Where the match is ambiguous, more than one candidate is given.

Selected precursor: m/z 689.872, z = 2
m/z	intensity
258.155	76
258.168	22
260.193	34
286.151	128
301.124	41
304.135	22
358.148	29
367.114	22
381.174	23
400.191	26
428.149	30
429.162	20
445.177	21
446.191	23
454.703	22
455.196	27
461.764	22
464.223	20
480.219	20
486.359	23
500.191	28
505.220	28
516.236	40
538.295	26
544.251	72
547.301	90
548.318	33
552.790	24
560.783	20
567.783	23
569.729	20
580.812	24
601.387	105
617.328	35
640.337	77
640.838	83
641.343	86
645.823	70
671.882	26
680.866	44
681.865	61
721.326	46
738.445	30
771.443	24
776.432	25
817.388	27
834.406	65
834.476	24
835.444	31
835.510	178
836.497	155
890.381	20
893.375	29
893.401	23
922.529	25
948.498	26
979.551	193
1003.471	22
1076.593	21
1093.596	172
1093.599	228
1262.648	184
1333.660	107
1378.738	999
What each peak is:
260.193 y2
486.359 y4
601.387 y5
738.445 y6
835.510 y7
922.529 y8
461.764 y8^2+
979.551 y9
1093.599 y10
547.301 y10^2+
640.337 y11^2+
286.151 b2
400.191 b3
544.251 b5
893.401 b8
1076.593 y10-NH3
538.295 y10-H2O^2+
1262.648 y11-NH3
381.174 b7-NH3^2+
258.155 a2
680.866 p-H2O^2+
1378.738 p
358.148 internal-WNG
445.177 internal-WNGS
640.838 y11^2+ iso1
641.343 y11^2+ iso2
First choice: VWNGSPHDLLIK [99%]
Modifications: none
Calculated mass: 1377.7405 Da
Share of listed intensity explained: 66%
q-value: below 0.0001
Neutral mass: 1377.729 Da
Order not shown by the fragments: I11-K12

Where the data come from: The peptides result from digestion with trypsin.